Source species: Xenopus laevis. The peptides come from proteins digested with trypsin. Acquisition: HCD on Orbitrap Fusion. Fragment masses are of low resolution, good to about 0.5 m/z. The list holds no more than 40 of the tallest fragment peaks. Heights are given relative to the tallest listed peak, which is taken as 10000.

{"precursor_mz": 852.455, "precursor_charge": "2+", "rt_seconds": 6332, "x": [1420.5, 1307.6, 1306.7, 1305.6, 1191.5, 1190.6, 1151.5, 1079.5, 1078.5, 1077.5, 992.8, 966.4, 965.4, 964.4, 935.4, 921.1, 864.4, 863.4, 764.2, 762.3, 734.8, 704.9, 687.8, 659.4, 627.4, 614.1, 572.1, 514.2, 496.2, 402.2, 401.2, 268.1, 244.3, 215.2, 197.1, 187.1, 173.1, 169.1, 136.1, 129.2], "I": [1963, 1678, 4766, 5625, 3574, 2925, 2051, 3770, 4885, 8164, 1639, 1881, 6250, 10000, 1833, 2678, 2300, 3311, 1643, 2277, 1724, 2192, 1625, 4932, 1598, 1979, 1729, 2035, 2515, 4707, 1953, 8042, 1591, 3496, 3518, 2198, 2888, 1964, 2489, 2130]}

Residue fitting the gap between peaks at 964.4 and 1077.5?
Taking the difference yields 113.1, in agreement with leucine or isoleucine (L/I), residue mass 113.1.

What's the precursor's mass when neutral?
(m/z − 1.00728) × 2 = 1702.895 Da.

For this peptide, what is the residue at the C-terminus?
Arginine (R)

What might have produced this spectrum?
1) LTAIDILTTCAADVQR (confident)

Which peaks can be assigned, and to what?
964.4 -> y9, 1077.5 -> y10, 268.1 -> b3-H2O, 965.4 -> y9 iso1, 1305.6 -> y12, 659.4 -> y6, 1078.5 -> y10 iso1, 1306.7 -> y12 iso1, 402.2 -> y3, 197.1 -> b2-H2O, 215.2 -> b2, 863.4 -> y8, 1190.6 -> y11, 496.2 -> b5-H2O, 864.4 -> y8 iso1, 762.3 -> y7, 187.1 -> a2, 514.2 -> b5, 627.4 -> b6

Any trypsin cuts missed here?
No missed sites.

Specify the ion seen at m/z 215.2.
Assignment for m/z 215.2: b2, i.e. the first 2 residues (LT), charge 1+.